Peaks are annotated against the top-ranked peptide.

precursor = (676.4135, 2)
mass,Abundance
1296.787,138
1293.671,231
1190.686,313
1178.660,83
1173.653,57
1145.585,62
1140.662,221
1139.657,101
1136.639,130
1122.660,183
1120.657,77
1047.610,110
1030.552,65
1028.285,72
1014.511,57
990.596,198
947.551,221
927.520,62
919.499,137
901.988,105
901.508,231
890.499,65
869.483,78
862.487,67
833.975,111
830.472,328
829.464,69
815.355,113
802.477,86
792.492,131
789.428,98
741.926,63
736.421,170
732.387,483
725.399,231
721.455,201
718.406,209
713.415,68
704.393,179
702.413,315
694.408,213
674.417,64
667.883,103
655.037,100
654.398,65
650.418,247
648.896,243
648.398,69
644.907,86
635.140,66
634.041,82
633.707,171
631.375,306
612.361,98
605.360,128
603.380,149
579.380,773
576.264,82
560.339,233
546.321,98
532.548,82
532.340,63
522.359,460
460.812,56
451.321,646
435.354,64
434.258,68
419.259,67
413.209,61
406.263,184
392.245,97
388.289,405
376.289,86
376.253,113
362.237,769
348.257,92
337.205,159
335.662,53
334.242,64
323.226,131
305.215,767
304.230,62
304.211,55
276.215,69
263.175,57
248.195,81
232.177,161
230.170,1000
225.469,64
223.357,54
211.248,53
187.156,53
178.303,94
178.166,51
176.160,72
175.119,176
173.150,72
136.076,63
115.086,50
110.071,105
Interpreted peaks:
y1+ 451.321
y2+ 522.359
y3+ 650.418
y4+ 721.455
y5+ 792.492
y7+ 990.596
b1+ 362.237
b3+ 560.339
b4+ 631.375
b5+ 702.413
b6+ 830.472
b7+ 901.508
a1+ 334.242
a3+ 532.340
a4+ 603.380
a5+ 674.417
a6+ 802.477
whole tag 305.215
Possible sequences:
1. [+304.2071]-GPTAAQAK[+304.2071]	very strong, 99%
Mods: a TMTpro tag on the N-terminus and a TMTpro tag on K8 | Molecular formula: C47[13C]14H104N12[15N]4O17 | Theoretical neutral mass: 1350.8116 Da | Share of listed intensity explained: 33% | Observed mass: 1350.812 Da | Order taken from the database: P2-T3

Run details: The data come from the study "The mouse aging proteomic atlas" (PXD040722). Source species: Mus musculus. Sample conditions: strain: C57BL/6J; genotype: wild type; mixed in run: ages 6, 15, 24 and 30 months. Enzyme: trypsin. Analysis was carried out on Orbitrap Fusion Lumos.